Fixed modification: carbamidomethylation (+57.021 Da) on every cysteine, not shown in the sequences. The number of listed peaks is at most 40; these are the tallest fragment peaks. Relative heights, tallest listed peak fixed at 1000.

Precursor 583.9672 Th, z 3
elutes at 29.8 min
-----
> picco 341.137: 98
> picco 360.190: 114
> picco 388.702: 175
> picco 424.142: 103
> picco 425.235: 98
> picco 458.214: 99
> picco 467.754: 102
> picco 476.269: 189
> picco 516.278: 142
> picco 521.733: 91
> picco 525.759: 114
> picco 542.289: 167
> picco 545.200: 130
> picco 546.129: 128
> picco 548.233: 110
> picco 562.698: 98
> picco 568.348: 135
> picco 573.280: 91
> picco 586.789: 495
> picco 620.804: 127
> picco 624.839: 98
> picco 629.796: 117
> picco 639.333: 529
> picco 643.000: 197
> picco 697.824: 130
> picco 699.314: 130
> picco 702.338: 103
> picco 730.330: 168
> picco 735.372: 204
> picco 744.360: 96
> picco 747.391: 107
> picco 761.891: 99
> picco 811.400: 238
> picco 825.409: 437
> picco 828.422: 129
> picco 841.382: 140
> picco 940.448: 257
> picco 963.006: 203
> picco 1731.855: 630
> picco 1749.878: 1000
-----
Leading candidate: KVKPDQNDWYETVK
Conf.: high, 99%
Molecular formula: C79H120N20O25 | Backbone bonds with an ion: 8 of 13 | Neutral mass: 1748.880 Da | Residues whose order the peaks leave open: V2-K3, P4-D5, Q6-N7, T12-K14
Peak annotations: y_4 476.27 | y_5 639.33 | y_6 825.41 | y_7 940.45 | y_11^2 697.82 | y_13^2 811.40 | b_5 568.35 | b_11^2 702.34 | b_12-NH3^2 744.36 | precursor 1749.88

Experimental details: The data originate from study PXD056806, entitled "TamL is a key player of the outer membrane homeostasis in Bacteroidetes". The specimen is from Flavobacterium johnsoniae. Sample details: medium: CYE medium. Proteins were subjected to digestion with trypsin. Instrument used: timsTOF Pro.